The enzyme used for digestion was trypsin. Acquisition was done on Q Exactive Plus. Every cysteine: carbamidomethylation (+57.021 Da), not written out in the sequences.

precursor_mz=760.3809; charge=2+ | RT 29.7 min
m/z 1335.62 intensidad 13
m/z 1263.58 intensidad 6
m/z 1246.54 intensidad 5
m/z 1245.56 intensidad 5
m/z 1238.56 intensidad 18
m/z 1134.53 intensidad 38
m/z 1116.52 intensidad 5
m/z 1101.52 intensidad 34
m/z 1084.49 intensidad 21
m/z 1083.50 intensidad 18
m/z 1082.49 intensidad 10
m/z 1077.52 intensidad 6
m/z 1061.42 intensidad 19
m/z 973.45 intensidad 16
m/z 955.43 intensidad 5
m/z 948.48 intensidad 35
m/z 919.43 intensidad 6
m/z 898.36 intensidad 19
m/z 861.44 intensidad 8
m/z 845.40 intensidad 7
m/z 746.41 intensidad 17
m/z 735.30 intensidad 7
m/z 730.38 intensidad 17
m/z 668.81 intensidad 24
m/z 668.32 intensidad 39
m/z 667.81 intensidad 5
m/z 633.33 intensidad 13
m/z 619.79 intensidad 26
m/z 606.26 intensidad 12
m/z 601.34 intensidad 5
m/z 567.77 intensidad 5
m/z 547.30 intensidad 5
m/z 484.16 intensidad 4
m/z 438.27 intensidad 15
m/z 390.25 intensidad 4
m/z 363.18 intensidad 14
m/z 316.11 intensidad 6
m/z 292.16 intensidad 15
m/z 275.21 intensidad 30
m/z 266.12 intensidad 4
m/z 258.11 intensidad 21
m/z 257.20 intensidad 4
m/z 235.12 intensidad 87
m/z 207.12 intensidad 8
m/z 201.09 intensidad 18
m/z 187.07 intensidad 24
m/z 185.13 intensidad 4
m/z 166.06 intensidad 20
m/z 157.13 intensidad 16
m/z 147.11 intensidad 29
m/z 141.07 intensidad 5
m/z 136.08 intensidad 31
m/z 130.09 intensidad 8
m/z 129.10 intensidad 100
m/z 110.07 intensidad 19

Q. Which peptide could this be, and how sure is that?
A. LAPHQQDEYYKK
Confidence: confident, 99%

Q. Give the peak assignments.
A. {"imm H": 110.07, "y1-H2O": 129.10, "y1-NH3": 130.09, "imm Y": 136.08, "y1": 147.11, "a2": 157.13, "b2": 185.13, "PH-CO internal": 207.12, "PH internal": 235.12, "y2-H2O": 257.20, "HQ internal": 266.12, "y2": 275.21, "YK internal": 292.16, "PHQ internal": 363.18, "y3": 438.27, "b5": 547.30, "y4": 601.34, "PHQQD internal": 606.26, "y9++": 619.79, "y10++": 668.32, "y5": 730.38, "PHQQDE internal": 735.30, "y6": 845.40, "b8": 919.43, "y7": 973.45, "b9": 1082.49, "y8-H2O": 1083.50, "y8-NH3": 1084.49, "y8": 1101.52, "y9": 1238.56, "b10": 1245.56, "y10": 1335.62}
Likely co-fragmented peptide: ADAEGESDLENSRK/2 at m/z 760.84, with b2 187.07, b3 258.11, y5 633.33, y6 746.41, y7 861.44, y8 948.48, y9 1077.52, y11 1263.58